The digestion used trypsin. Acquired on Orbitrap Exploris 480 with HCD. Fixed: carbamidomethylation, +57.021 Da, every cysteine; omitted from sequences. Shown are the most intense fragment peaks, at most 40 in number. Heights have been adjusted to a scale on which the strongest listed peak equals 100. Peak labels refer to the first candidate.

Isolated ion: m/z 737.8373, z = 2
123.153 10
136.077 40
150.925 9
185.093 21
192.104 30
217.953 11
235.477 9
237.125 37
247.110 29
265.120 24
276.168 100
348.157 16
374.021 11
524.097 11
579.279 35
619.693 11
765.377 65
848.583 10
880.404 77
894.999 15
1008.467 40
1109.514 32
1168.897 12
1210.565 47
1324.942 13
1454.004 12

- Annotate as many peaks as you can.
  136.077 [immonium Y], 237.125 [a2+], 247.110 [b2-H2O+], 265.120 [b2+], 276.168 [y2+], 348.157 [b3-H2O+], 579.279 [y5+], 765.377 [y7+], 880.404 [y8+], 1008.467 [y9+], 1109.514 [y10+], 1210.565 [y11+]

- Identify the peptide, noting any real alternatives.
  * YTTTQDSVTSDTR, probability 99%

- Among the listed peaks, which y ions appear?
  y2, y5, y7, y8, y9, y10 and y11.